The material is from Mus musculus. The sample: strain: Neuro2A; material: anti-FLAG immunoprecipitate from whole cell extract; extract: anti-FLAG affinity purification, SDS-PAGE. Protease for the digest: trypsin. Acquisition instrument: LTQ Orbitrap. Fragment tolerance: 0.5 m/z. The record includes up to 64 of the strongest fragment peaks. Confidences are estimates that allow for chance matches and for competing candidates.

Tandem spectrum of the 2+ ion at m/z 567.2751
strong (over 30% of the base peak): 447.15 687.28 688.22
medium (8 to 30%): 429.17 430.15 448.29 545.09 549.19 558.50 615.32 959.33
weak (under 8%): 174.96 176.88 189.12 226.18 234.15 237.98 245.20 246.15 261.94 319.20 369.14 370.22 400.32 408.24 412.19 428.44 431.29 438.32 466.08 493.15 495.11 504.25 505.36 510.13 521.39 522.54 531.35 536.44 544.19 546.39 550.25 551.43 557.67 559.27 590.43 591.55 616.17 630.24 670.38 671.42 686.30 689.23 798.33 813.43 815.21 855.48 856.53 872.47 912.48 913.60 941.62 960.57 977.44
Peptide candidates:
- [Carbamidomethyl]-FGGPRDQGSR | 70%
- other | 30%
Precursor neutral mass: 1132.536 Da
Annotation: 174.96 is y1 | 176.88 is a1 | 234.15 is a2 | 429.17 is y4-H2O | 430.15 is y4-NH3 | 431.29 is y4-NH3 M+1 | 447.15 is y4 | 448.29 is y4 M+1 | 545.09 is y5-NH3 | 558.50 is parent-H2O^2 | 687.28 is b6 | 688.22 is b6 M+1 | 959.33 is b9